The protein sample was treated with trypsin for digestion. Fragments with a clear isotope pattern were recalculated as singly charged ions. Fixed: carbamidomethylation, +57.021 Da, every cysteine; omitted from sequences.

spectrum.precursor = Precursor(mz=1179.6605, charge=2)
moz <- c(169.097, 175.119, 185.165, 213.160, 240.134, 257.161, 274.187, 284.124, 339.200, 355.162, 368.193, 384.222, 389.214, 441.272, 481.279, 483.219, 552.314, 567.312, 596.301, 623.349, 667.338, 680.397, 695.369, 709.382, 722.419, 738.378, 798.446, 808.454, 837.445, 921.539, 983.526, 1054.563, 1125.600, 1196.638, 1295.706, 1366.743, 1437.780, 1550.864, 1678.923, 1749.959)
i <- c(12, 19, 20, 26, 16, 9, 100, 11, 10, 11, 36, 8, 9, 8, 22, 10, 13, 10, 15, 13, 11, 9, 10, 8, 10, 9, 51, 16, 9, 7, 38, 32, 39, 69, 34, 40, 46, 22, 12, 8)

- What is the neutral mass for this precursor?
  First m/z − 1.00728, then × 2: 2357.306 Da.

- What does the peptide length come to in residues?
  Residues: 24.

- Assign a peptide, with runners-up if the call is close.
    VLIDPAAQLAAVAAAGQPAQLDVR, high, 99%

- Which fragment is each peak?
  169.097 int(PA); 175.119 y1; 185.165 a2; 213.160 b2; 240.134 int(PAA); 257.161 y2-NH3; 274.187 y2; 284.124 int(DPA); 355.162 int(DPAA); 368.193 int(PAAQ); 384.222 int(AAQL); 389.214 y3; 441.272 b4; 481.279 int(PAAQL); 552.314 int(PAAQLA); 680.397 b7; 798.446 y7; 808.454 b8; 921.539 b9; 983.526 y9; 1054.563 y10; 1125.600 y11; 1196.638 y12; 1295.706 y13; 1366.743 y14; 1437.780 y15; 1550.864 y16; 1678.923 y17; 1749.959 y18

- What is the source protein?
  Fatty acid synthase (SFRICE_016610, A0A2H1WN88, Spodoptera frugiperda), residues 1125 to 1148; number of other genes with the same peptide: 1.

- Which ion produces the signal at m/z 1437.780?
  The identity of the m/z 1437.780 peak is y15: the last 15 residues (AAVAAAGQPAQLDVR), charge 1+.

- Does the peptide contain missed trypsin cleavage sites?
  None present.